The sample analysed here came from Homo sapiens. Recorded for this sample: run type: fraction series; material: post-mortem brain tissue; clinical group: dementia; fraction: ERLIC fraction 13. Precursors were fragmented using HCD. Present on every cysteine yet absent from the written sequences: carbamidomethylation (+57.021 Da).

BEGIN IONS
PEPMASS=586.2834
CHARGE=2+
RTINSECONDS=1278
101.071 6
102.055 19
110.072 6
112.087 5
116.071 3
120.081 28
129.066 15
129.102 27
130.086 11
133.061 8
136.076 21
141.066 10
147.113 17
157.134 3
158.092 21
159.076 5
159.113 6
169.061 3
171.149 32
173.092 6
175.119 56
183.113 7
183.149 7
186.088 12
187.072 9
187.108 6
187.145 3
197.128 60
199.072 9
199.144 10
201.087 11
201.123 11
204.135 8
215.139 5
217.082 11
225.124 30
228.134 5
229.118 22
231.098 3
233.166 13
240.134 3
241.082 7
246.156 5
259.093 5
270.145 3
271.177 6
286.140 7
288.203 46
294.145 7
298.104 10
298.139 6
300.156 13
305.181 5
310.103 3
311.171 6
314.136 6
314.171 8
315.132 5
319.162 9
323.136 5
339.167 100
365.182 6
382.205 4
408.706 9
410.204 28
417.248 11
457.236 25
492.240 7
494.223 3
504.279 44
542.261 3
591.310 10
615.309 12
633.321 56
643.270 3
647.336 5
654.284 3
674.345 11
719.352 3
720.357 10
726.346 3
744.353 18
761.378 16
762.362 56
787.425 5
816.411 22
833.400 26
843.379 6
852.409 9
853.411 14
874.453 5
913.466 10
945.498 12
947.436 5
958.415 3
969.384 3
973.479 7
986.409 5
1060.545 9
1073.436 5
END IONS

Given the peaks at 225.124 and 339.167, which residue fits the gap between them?
A gap of 114.043 fits asparagine (N), residue mass 114.043.

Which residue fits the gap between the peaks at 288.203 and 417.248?
gap=129.045; residue=glutamate (E); residue mass=129.043

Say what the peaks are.
y1: 175.119
y2: 288.203
y3: 417.248
y4: 504.279
y5: 633.321
y6: 762.362
y7: 833.400
y8: 947.436
b2: 225.124
b3: 339.167
b4: 410.204
y1-NH3: 158.092
y2-NH3: 271.177
y5-H2O: 615.309
y6-H2O: 744.353
a2: 197.128
a3: 311.171
internal AE-CO: 173.092
internal NA: 186.088
internal ES-H2O: 199.072
internal AE: 201.087
internal ES: 217.082
internal IN: 228.134
internal EE-CO: 231.098
internal EE-H2O: 241.082
internal EE: 259.093
internal NAE: 315.132
immonium Q: 101.071
immonium E: 102.055
immonium R-NH3: 112.087

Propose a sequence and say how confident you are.
[Gln->pyro-Glu]-QINAEESEIR
Certainty: 99%
Competing matches: none close